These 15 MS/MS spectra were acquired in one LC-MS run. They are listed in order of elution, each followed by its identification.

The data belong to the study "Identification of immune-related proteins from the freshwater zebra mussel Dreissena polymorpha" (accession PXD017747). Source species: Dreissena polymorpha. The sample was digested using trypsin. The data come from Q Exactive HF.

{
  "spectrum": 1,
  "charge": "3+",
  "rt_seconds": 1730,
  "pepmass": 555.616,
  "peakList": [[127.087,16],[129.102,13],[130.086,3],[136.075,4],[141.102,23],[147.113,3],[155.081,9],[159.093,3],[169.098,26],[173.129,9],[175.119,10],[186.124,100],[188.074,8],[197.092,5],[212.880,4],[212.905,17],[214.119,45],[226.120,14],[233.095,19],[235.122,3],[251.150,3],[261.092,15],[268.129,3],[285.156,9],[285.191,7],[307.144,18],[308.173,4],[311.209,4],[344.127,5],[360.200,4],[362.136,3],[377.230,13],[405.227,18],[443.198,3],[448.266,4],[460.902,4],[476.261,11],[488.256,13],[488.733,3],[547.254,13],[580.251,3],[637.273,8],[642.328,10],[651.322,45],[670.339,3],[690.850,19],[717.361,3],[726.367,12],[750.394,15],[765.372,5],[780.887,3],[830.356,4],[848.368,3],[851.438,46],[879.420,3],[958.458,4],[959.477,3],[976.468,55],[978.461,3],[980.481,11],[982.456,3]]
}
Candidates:
1. NVAPGLHPNKGSWC(+57.02)K (very high)
Mods: carbamidomethylation on C14; Molecular formula: C73H113N23O20S; Theoretical neutral mass: 1663.8253 Da; Bond coverage: 10 of 14; Order not fixed by the main ion series: N1-V2, G5-H7, S12-W13
Annotation: int PG-CO at 127.087, y1-H2O at 129.102, y1-NH3 at 130.086, int AP-CO at 141.102, y1 at 147.113, int PG at 155.081, immonium W at 159.093, int AP at 169.098, a2 at 186.124, b2-NH3 at 197.092, b2 at 214.119, int APG at 226.120, int HP at 235.122, int LH at 251.150, b3-NH3 at 268.129, b3 at 285.156, y2 at 307.144, int GLH at 308.173, int PGLH at 405.227, y12³⁺ at 460.902, y8²⁺ at 488.733, y4 at 580.251, y5 at 637.273, y11²⁺ at 642.328, y12²⁺ at 690.850, y13-H2O²⁺ at 717.361, y13²⁺ at 726.367, y6 at 765.372, y7 at 879.420, y8-H2O at 958.458, y8 at 976.468

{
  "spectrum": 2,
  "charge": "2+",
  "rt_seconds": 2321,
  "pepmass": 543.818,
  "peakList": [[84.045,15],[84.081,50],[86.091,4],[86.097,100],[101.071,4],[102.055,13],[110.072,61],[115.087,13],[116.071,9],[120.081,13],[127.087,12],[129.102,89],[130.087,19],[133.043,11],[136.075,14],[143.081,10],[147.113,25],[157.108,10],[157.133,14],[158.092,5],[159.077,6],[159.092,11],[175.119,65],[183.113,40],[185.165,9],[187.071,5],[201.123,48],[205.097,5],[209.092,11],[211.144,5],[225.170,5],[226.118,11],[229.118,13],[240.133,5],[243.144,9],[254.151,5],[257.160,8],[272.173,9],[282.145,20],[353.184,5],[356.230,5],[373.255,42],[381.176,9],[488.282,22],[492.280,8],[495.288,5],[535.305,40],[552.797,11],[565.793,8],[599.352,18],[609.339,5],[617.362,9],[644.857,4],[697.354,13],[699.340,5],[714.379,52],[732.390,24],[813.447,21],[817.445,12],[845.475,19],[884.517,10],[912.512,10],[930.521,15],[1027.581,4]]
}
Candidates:
1. RLLTDDVVR (very high)
Mods: none; Molecular formula: C46H83N15O15; Theoretical neutral mass: 1085.6193 Da; Bond coverage: 6 of 8; Order not fixed by the main ion series: L3-D5
Annotation: immonium L/I at 86.097, y1-H2O at 157.108, y1-NH3 at 158.092, y1 at 175.119, y2-NH3 at 257.160, y3-NH3 at 356.230, y3 at 373.255, y4 at 488.282, prec-NH3²⁺ at 535.305, b5 at 599.352, b6-NH3 at 697.354, b6 at 714.379, b7 at 813.447, y7 at 817.445, a8 at 884.517, b8 at 912.512, y8 at 930.521

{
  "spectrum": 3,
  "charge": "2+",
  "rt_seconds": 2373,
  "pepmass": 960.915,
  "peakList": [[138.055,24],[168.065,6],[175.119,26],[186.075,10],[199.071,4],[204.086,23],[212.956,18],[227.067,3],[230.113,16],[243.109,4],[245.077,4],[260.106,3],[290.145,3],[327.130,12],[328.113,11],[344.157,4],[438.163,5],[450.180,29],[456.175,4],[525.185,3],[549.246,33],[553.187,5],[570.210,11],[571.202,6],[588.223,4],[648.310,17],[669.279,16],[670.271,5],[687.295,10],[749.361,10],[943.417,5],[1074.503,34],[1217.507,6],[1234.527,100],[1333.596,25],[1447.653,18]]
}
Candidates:
1. EDTQNVC(+57.02)NPNTVVC(+57.02)DR (very high)
Mods: carbamidomethylation on C7 and carbamidomethylation on C14; Molecular formula: C74H121N25O31S2; Theoretical neutral mass: 1919.8102 Da; Bond coverage: 11 of 15; Order not fixed by the main ion series: E1-D2, T3-Q4, N8-N10
Annotation: y1 at 175.119, b2-H2O at 227.067, int TQ at 230.113, int QN at 243.109, b2 at 245.077, int VC(+57.02) at 260.106, y2 at 290.145, b3-H2O at 328.113, int TQN at 344.157, y3 at 450.180, b4-H2O at 456.175, y4 at 549.246, b5-H2O at 570.210, b5-NH3 at 571.202, b5 at 588.223, y5 at 648.310, b6-H2O at 669.279, b6-NH3 at 670.271, b6 at 687.295, y6 at 749.361, y8-NH3 at 943.417, y9 at 1074.503, y10-NH3 at 1217.507, y10 at 1234.527, y11 at 1333.596, y12 at 1447.653

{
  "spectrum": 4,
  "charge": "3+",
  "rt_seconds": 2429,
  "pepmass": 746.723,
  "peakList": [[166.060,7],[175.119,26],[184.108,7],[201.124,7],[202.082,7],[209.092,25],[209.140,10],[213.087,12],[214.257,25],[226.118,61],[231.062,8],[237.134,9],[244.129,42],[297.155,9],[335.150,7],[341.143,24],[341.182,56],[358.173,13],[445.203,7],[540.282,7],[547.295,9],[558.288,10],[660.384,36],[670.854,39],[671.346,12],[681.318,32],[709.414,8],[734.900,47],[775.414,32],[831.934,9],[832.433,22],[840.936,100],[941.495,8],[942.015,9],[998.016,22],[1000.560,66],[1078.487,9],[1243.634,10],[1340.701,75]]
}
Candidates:
1. DKNSLPDKPNEPKDIVLC(+57.02)R (very high)
Mods: carbamidomethylation on C18; Molecular formula: C95H160N28O32S; Theoretical neutral mass: 2237.1474 Da; Bond coverage: 13 of 18; Order not fixed by the main ion series: D1-K2, P6-D7, N10-E11, P12-K13, V16-L17
Annotation: y1 at 175.119, int SL at 201.124, int NS at 202.082, int PD at 213.087, b2-H2O at 226.118, b2 at 244.129, y2 at 335.150, b3-NH3 at 341.143, int PDK at 341.182, b3 at 358.173, b4 at 445.203, b5-H2O at 540.282, y4 at 547.295, b5 at 558.288, y5 at 660.384, y11²⁺ at 670.854, int PDKPNE at 681.318, y12²⁺ at 734.900, y6 at 775.414, y14-H2O²⁺ at 831.934, y14-NH3²⁺ at 832.433, y14²⁺ at 840.936, y17²⁺ at 998.016, y8 at 1000.560, y10 at 1243.634, y11 at 1340.701

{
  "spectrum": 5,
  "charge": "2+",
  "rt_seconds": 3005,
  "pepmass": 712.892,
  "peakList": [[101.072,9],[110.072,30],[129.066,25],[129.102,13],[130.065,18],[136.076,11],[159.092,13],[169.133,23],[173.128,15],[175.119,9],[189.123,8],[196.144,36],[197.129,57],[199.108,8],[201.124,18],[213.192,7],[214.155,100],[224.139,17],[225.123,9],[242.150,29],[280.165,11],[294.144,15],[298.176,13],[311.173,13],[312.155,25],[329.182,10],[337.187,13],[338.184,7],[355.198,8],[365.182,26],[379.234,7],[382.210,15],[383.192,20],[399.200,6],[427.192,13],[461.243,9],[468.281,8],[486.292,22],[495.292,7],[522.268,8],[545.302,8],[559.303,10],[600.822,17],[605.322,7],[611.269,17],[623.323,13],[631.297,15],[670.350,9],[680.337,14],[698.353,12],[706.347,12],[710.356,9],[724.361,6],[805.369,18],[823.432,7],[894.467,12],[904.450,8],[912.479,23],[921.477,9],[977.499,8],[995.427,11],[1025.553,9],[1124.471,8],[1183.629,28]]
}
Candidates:
1. QISAITTSHPVTVA (high)
Mods: none; Molecular formula: C62H105N17O21; Theoretical neutral mass: 1423.7671 Da; Bond coverage: 6 of 13; Order not fixed by the main ion series: Q1-I2, T6-H9, P10-T12, V13-A14
Annotation: a1 at 101.072, immonium H at 110.072, int PV-CO at 169.133, int IS-CO at 173.128, y2 at 189.123, int PV at 197.129, int IS at 201.124, a2 at 214.155, b2-H2O at 224.139, b2-NH3 at 225.123, b2 at 242.150, int PVT-H2O at 280.165, int PVT at 298.176, b3-H2O at 311.173, b3-NH3 at 312.155, b3 at 329.182, b4-H2O at 382.210, b4-NH3 at 383.192, int TTSH at 427.192, b9-H2O²⁺ at 461.243, y5-H2O at 468.281, y5 at 486.292, b5-H2O at 495.292, b11-H2O²⁺ at 559.303, y9-H2O at 894.467, y9 at 912.479, b9-H2O at 921.477, y10 at 1025.553, y12 at 1183.629

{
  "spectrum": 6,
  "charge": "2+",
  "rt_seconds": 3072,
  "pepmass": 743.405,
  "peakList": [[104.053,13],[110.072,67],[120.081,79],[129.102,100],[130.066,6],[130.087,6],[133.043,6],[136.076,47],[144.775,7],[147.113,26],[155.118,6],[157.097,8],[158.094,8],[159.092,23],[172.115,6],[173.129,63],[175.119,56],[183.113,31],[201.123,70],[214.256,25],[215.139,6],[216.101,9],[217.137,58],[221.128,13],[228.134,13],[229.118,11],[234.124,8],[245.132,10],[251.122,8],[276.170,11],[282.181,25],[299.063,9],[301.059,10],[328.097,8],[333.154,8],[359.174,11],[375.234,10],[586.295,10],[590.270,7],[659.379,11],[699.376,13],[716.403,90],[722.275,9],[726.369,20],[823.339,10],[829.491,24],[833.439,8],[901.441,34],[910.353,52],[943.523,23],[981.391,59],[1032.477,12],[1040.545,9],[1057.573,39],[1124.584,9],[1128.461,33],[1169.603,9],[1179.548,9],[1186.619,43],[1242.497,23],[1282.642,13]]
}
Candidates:
1. VTVENNLGNGIVTR (very high)
Mods: none; Molecular formula: C62H108N20O22; Theoretical neutral mass: 1484.7947 Da; Bond coverage: 10 of 13; Order not fixed by the main ion series: V1-T2, N9-I11
Annotation: y1-NH3 at 158.094, a2 at 173.129, y1 at 175.119, b2-H2O at 183.113, b2 at 201.123, y2 at 276.170, b3-H2O at 282.181, y3 at 375.234, y6 at 659.379, y7-NH3 at 699.376, y7 at 716.403, y8 at 829.491, y9 at 943.523, y10-NH3 at 1040.545, y10 at 1057.573, y11-NH3 at 1169.603, y11 at 1186.619

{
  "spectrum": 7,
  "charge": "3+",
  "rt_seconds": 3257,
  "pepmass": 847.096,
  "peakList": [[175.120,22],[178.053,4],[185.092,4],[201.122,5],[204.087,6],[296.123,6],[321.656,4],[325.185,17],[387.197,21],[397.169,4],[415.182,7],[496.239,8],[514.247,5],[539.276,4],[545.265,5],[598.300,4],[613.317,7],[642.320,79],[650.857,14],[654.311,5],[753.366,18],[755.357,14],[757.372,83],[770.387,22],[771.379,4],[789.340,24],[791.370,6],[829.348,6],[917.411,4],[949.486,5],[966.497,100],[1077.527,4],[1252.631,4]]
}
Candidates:
1. GTPSETVVTVTGGTGTQPVQPGTPDR (high)
Mods: none; Molecular formula: C106H175N31O41; Theoretical neutral mass: 2538.2562 Da; Bond coverage: 9 of 25; Order not fixed by the main ion series: G1-V8, T9-T14, T16-Q17, P18-V19, G22-T23, P24-D25
Annotation: y1 at 175.120, int PS at 185.092, int TV at 201.122, int QPV at 325.185, y3 at 387.197, int TPSE at 415.182, int PSETV at 514.247, y10-NH3²⁺ at 539.276, y5 at 545.265, y11²⁺ at 598.300, int PSETVV at 613.317, y6 at 642.320, b7-H2O at 654.311, b8-H2O at 753.366, y7 at 770.387, b8 at 771.379, y9-NH3 at 949.486, y9 at 966.497, y10-NH3 at 1077.527, y12 at 1252.631

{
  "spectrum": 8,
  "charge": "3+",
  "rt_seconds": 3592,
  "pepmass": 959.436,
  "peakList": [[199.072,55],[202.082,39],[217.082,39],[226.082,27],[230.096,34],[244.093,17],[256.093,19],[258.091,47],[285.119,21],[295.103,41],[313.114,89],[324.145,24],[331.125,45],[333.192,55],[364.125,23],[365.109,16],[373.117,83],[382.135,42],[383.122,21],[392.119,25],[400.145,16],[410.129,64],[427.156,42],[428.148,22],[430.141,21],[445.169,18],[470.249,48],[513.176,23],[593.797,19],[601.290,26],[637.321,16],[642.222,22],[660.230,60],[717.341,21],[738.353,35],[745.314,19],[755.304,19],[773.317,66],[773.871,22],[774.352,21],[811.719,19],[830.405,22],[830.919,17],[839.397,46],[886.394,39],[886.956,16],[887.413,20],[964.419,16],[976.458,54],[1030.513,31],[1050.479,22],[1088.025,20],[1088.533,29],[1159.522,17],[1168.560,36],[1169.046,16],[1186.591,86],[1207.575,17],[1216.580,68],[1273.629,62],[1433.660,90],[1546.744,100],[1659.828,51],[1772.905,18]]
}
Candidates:
1. GGSENPC(+57.02)DGTEIILC(+57.02)SPIHTHMHWK (very high)
Mods: carbamidomethylation on C7 and carbamidomethylation on C15; Molecular formula: C122H186N36O39S3; Theoretical neutral mass: 2875.2840 Da; Bond coverage: 17 of 24; Order not fixed by the main ion series: G1-S3, P6-C7, G9-E11, P17-I18, W24-K25
Annotation: int SE-H2O at 199.072, b3 at 202.082, int SE at 217.082, int EN-H2O at 226.082, int PC(+57.02)-CO at 230.096, int EN at 244.093, int PC(+57.02) at 258.091, b4-H2O at 313.114, int HW at 324.145, b4 at 331.125, y2 at 333.192, int PC(+57.02)D at 373.117, b5-H2O at 427.156, b5-NH3 at 428.148, int PC(+57.02)DG at 430.141, b5 at 445.169, y3 at 470.249, y9²⁺ at 593.797, y4 at 601.290, y10²⁺ at 637.321, int PC(+57.02)DGTE at 660.230, y11²⁺ at 717.341, y5 at 738.353, y12²⁺ at 773.871, y13²⁺ at 830.405, y6 at 839.397, y14²⁺ at 886.956, y7 at 976.458, y17²⁺ at 1030.513, y18²⁺ at 1088.025, y18²⁺ iso1 at 1088.533, y19-NH3²⁺ at 1159.522, y9 at 1186.591, y20-H2O²⁺ at 1207.575, y20²⁺ at 1216.580, y10 at 1273.629, y11 at 1433.660, y12 at 1546.744, y13 at 1659.828, y14 at 1772.905

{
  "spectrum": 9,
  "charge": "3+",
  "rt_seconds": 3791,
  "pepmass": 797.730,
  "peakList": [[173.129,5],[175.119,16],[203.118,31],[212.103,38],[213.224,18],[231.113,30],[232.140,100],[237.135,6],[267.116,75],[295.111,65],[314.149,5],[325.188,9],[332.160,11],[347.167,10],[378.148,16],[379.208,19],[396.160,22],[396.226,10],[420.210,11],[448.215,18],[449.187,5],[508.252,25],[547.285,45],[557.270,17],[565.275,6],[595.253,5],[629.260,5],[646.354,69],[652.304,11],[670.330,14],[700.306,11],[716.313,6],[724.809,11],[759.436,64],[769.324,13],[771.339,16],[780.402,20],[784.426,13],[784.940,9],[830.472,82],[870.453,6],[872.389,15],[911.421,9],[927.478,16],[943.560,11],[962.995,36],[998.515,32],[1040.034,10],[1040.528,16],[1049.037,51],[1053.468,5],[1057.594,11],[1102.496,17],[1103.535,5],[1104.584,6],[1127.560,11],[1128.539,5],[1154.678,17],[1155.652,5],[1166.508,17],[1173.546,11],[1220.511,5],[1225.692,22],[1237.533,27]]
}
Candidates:
1. M(+15.99)FTAANGDRADAPNIAIVVTDGR (very high)
Mods: oxidation on M1; Molecular formula: C100H163N31O35S; Theoretical neutral mass: 2390.1649 Da; Bond coverage: 18 of 22; Order not fixed by the main ion series: M1-F2, G7-D8, R9-D11
Annotation: y1 at 175.119, int PN at 212.103, b2-CH4SO at 231.113, y2 at 232.140, a2 at 267.116, b2 at 295.111, int PNI at 325.188, b3-CH4SO at 332.160, y3 at 347.167, b3-H2O at 378.148, b3 at 396.160, int APNI at 396.226, y4 at 448.215, b4-H2O at 449.187, y5 at 547.285, y6 at 646.354, b14²⁺ at 724.809, y7 at 759.436, y15²⁺ at 784.426, y8 at 830.472, y17²⁺ at 870.453, y18²⁺ at 927.478, y9 at 943.560, y19²⁺ at 962.995, y20²⁺ at 998.515, y21-H2O²⁺ at 1040.034, y21-NH3²⁺ at 1040.528, y21²⁺ at 1049.037, y10 at 1057.594, b11-CH4SO at 1102.496, b12-NH3 at 1220.511, y12 at 1225.692, b12 at 1237.533

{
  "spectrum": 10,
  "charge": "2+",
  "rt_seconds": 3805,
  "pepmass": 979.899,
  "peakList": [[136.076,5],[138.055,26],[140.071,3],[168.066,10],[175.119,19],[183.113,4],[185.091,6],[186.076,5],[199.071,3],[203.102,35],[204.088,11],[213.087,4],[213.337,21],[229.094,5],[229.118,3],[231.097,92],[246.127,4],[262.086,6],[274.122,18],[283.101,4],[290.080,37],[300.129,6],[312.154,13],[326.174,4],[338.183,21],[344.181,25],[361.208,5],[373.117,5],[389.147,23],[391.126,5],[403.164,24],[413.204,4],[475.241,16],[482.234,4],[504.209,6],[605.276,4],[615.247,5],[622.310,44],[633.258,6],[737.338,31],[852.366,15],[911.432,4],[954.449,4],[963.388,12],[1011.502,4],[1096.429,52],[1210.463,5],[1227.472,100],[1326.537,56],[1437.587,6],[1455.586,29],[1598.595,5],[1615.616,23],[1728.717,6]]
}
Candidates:
1. TELC(+57.02)EVMDEDDFHYR (very high)
Mods: carbamidomethylation on C4; Molecular formula: C82H119N21O31S2; Theoretical neutral mass: 1957.7822 Da; Bond coverage: 12 of 14; Order not fixed by the main ion series: T1-E2, D8-E9
Annotation: immonium Y at 136.076, y1 at 175.119, a2 at 203.102, b2-H2O at 213.087, int EV at 229.118, b2 at 231.097, int LC(+57.02)-CO at 246.127, int C(+57.02)E-CO at 262.086, int LC(+57.02) at 274.122, int C(+57.02)E at 290.080, b3-H2O at 326.174, y2 at 338.183, b3 at 344.181, int C(+57.02)EV at 389.147, int ELC(+57.02) at 403.164, y3 at 475.241, b4 at 504.209, y4-NH3 at 605.276, b5-H2O at 615.247, y4 at 622.310, b5 at 633.258, y5 at 737.338, y6 at 852.366, y7-H2O at 963.388, y8 at 1096.429, y9 at 1227.472, y10 at 1326.537, y11-H2O at 1437.587, y11 at 1455.586, y12-NH3 at 1598.595, y12 at 1615.616, y13 at 1728.717

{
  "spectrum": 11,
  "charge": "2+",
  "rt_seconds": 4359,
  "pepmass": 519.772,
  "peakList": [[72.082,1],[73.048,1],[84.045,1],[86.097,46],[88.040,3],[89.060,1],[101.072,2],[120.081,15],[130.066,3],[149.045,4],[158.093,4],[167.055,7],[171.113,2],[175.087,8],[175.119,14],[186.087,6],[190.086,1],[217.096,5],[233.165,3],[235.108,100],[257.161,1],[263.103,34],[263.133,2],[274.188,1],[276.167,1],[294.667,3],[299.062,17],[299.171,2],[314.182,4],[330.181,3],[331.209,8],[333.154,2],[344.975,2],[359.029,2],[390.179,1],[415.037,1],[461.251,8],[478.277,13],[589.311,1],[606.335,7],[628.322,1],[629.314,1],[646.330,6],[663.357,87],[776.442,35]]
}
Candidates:
1. DFIGQFGVR (very high)
Mods: none; Molecular formula: C48H71N13O13; Theoretical neutral mass: 1037.5294 Da; Bond coverage: 7 of 8; Order not fixed by the main ion series: D1-F2
Annotation: immonium V at 72.082, immonium Q-NH3 at 84.045, immonium L/I at 86.097, a1 at 88.040, immonium Q at 101.072, immonium F at 120.081, y1-NH3 at 158.093, int IG at 171.113, y1 at 175.119, int GQ at 186.087, a2 at 235.108, y2-NH3 at 257.161, b2 at 263.103, y2 at 274.188, int IGQ at 299.171, y3-NH3 at 314.182, y3 at 331.209, int GQF at 333.154, int GQFG at 390.179, y4-NH3 at 461.251, y4 at 478.277, y5-NH3 at 589.311, y5 at 606.335, y6-NH3 at 646.330, y6 at 663.357, y7 at 776.442

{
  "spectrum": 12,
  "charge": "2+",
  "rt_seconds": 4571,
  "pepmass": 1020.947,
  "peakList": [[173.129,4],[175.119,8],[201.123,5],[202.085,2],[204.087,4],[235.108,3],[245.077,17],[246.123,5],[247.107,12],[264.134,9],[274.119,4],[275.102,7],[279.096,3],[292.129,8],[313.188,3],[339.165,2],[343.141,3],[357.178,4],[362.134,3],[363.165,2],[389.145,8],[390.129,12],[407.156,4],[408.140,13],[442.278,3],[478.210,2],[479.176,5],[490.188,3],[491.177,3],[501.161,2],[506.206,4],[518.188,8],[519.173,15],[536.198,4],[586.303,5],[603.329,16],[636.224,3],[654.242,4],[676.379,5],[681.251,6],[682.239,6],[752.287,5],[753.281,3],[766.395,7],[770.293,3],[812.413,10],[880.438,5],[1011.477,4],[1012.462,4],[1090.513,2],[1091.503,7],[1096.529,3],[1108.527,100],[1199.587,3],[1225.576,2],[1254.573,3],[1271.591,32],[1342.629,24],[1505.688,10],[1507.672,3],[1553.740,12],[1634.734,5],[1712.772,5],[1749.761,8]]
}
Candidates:
1. QYDEYAYPMNYPSMLR (very high)
Mods: none; Molecular formula: C92H129N21O28S2; Theoretical neutral mass: 2039.8757 Da; Bond coverage: 11 of 15; Order not fixed by the main ion series: Q1-Y2, P12-L15
Annotation: y1 at 175.119, int YA at 235.108, int DE at 245.077, a2 at 264.134, b2-H2O at 274.119, b2-NH3 at 275.102, int YD at 279.096, b2 at 292.129, int PMN at 343.141, b3-H2O at 389.145, b3-NH3 at 390.129, b3 at 407.156, int YDE at 408.140, int DEYA at 479.176, int YPMN at 506.206, b4-H2O at 518.188, b4-NH3 at 519.173, b4 at 536.198, y5-NH3 at 586.303, y5 at 603.329, b5-H2O at 681.251, b5-NH3 at 682.239, b6-H2O at 752.287, y6 at 766.395, b6 at 770.293, y7 at 880.438, y8 at 1011.477, y9-H2O at 1090.513, y9-NH3 at 1091.503, y9 at 1108.527, y10-NH3 at 1254.573, y10 at 1271.591, y11 at 1342.629, y12 at 1505.688, y13 at 1634.734, y14 at 1749.761

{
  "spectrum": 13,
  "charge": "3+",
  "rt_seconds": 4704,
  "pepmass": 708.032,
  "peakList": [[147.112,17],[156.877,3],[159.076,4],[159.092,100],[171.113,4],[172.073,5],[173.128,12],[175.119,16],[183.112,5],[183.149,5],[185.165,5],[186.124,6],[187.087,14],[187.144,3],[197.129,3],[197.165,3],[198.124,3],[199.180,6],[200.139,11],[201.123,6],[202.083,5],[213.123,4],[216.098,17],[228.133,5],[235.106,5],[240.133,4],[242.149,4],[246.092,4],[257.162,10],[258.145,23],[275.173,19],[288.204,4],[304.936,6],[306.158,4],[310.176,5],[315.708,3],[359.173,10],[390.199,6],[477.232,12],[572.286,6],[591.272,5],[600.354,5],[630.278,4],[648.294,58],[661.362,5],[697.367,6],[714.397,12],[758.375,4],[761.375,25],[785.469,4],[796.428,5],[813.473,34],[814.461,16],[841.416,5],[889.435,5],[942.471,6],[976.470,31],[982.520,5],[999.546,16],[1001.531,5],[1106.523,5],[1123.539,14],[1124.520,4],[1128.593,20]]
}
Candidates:
1. KINMLNVWFSQIGNSDQK (very high)
Mods: none; Molecular formula: C94H148N26O28S; Theoretical neutral mass: 2121.0677 Da; Bond coverage: 13 of 17; Order not fixed by the main ion series: K1-L5
Annotation: y1 at 147.112, immonium W at 159.092, int IG at 171.113, int GN at 172.073, y3-NH3²⁺ at 187.087, int IN-CO at 200.139, int NS at 202.083, int SQ at 216.098, int IN at 228.133, int FS at 235.106, int QI at 242.149, int NM at 246.092, y2-H2O at 257.162, y2-NH3 at 258.145, y2 at 275.173, int INM at 359.173, y3 at 390.199, y4 at 477.232, y5 at 591.272, b5 at 600.354, y6-H2O at 630.278, y6 at 648.294, b6-NH3 at 697.367, b6 at 714.397, y7 at 761.375, a7 at 785.469, b7-NH3 at 796.428, b7 at 813.473, y8 at 889.435, y9 at 976.470, b8-NH3 at 982.520, b8 at 999.546, y10-NH3 at 1106.523, y10 at 1123.539, b9-H2O at 1128.593

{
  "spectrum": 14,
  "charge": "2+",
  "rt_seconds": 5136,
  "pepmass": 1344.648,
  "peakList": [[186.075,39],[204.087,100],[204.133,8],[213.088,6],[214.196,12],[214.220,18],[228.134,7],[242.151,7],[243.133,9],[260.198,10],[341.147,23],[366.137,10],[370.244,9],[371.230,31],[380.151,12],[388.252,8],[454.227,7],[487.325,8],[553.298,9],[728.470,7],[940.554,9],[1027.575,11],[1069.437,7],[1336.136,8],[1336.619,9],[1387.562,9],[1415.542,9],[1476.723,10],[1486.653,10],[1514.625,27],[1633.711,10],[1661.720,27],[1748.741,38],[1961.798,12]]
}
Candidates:
1. DGDRFWYENTMVFSPDQLVQLK (high)
Mods: none; Molecular formula: C122H178N30O37S; Theoretical neutral mass: 2687.2690 Da; Bond coverage: 9 of 21; Order not fixed by the main ion series: D1-E8, N9-M11, P15-D16, Q17-L18, L21-K22
Annotation: y2 at 260.198, int PDQ at 341.147, y3-H2O at 370.244, y3-NH3 at 371.230, y3 at 388.252, int PDQL at 454.227, y4 at 487.325, int PDQLV at 553.298, y6 at 728.470, y8 at 940.554, y9 at 1027.575, b8 at 1069.437, prec-NH3²⁺ at 1336.136, b11 at 1415.542, a12 at 1486.653, b12 at 1514.625, a13 at 1633.711, b13 at 1661.720, b14 at 1748.741

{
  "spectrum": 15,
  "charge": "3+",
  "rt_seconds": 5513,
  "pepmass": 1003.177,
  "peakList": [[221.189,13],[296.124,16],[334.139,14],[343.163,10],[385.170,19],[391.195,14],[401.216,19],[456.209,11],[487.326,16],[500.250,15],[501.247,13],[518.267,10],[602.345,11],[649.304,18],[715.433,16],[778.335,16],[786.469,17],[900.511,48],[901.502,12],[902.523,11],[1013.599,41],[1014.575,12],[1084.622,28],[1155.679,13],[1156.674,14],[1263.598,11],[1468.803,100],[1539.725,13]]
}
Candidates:
1. EFGIAMIGNYESNLPSEAALNALDNILK (high)
Mods: none; Molecular formula: C133H211N33O44S; Theoretical neutral mass: 3006.5008 Da; Bond coverage: 12 of 27; Order not fixed by the main ion series: E1-G3, I4-A5, I7-L14, P15-E17, N25-K28
Annotation: b3 at 334.139, int LDN at 343.163, int PSEA at 385.170, int PSEAA at 456.209, y4 at 487.326, b5-H2O at 500.250, b5 at 518.267, y5 at 602.345, b6 at 649.304, y6 at 715.433, y7 at 786.469, y8 at 900.511, y9 at 1013.599, y10 at 1084.622, y11 at 1155.679, y11 iso1 at 1156.674, y14 at 1468.803, b14 at 1539.725